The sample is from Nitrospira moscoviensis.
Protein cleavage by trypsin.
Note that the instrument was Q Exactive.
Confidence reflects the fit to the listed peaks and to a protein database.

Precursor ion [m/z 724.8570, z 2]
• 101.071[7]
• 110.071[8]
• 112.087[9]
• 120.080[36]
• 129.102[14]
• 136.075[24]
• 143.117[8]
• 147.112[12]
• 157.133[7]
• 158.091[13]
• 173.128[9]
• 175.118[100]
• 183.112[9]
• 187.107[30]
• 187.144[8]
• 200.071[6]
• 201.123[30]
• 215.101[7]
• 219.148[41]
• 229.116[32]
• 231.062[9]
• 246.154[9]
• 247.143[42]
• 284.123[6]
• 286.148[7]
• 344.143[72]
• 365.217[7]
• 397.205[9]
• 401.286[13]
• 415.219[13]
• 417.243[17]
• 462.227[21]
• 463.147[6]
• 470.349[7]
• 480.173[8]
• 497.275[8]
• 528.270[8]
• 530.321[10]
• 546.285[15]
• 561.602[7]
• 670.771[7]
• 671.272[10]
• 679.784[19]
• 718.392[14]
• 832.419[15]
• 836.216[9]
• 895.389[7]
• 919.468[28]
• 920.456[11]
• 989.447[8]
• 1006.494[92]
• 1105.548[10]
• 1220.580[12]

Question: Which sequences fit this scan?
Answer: LDDVSSNGMELIR
How sure: probable
Alternatives: none

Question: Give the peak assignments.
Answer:
| m/z | ion |
|---|---|
| 112.087 | imm. R-NH3 |
| 158.091 | y_1-NH3 |
| 175.118 | y_1 |
| 187.107 | int VS |
| 201.123 | a_2 |
| 215.101 | int DV |
| 229.116 | b_2 |
| 231.062 | int DD |
| 344.143 | b_3 |
| 401.286 | y_3 |
| 530.321 | y_4 |
| 718.392 | y_6 |
| 832.419 | y_7 |
| 919.468 | y_8 |
| 1006.494 | y_9 |
| 1105.548 | y_10 |
| 1220.580 | y_11 |

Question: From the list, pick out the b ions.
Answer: b2 and b3.

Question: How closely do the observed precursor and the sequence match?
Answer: Compared with the calculated m/z (724.8561), the error amounts to +1.2 ppm.

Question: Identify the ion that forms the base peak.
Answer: Identity of m/z 175.118: y_1 - the last residue (R), charge 1+.